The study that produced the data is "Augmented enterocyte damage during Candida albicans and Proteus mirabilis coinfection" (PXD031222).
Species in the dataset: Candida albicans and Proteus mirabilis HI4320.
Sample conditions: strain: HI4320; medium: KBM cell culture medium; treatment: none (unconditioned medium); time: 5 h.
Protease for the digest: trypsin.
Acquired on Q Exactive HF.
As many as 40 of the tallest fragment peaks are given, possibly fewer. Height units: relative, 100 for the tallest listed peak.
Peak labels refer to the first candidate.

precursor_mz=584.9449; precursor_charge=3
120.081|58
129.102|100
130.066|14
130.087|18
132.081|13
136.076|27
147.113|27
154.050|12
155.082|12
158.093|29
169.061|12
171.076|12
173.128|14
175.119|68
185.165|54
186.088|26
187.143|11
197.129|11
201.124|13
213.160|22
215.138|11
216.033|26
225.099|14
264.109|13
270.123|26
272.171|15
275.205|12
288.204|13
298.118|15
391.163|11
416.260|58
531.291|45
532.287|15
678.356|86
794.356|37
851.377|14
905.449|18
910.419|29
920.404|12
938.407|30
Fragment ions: 120.081 [F immonium], 158.093 [y1-NH3], 175.119 [y1], 225.099 [int. SH], 270.123 [a2], 288.204 [y2], 298.118 [b2], 391.163 [int. FDQ], 416.260 [y3], 531.291 [y4], 678.356 [y5], 794.356 [b6], 851.377 [b7], 910.419 [a8], 920.404 [b8-H2O], 938.407 [b8]
What it could be:
#1 (-17.03)-QWQRPDGSHFDQLR (confident)
Molecular formula: C77H109N25O23
Precursor mass error: +0.0 ppm
Bond coverage: 9 of 13
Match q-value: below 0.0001
Order not fixed by the main ion series: Q1-W2, Q3-D6